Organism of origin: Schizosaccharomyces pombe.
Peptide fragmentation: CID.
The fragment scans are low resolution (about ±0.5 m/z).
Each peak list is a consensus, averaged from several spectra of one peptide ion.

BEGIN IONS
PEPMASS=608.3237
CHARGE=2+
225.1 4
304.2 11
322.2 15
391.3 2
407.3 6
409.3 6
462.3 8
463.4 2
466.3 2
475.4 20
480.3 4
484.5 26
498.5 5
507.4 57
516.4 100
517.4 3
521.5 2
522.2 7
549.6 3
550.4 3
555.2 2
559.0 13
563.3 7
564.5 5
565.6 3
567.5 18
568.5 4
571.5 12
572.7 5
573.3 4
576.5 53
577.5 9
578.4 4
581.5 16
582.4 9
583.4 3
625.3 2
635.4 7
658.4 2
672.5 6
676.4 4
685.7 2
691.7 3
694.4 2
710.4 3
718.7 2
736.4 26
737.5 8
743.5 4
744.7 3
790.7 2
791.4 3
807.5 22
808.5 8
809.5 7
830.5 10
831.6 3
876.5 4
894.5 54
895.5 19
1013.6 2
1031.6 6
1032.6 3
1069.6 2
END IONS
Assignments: 407.3 = y3; 522.2 = y4; 635.4 = y5; 736.4 = y6; 807.5 = y7; 894.5 = y8; 1031.6 = y9; 516.4 = y9^2+; 322.2 = b3; 409.3 = b4; 480.3 = b5; 581.5 = b6; 694.4 = b7; 809.5 = b8; 1069.6 = b10; 876.5 = y8-H2O; 1013.6 = y9-H2O; 507.4 = y9-H2O^2+; 304.2 = b3-H2O; 391.3 = b4-H2O; 462.3 = b5-H2O; 563.3 = b6-H2O; 676.4 = b7-H2O; 791.4 = b8-H2O; 463.4 = b5-H2O isotope; 737.5 = y6 isotope; 808.5 = y7 isotope; 895.5 = y8 isotope; 1032.6 = y9 isotope
Candidate: AIHSATLDM(ox)LK
Confidence: 0.99
Mods: oxidation on M9 | Formula: C52H90N14O17S | Calculated monoisotopic mass: 1214.6329 Da | Matched intensity: 62% | Taxon: Schizosaccharomyces pombe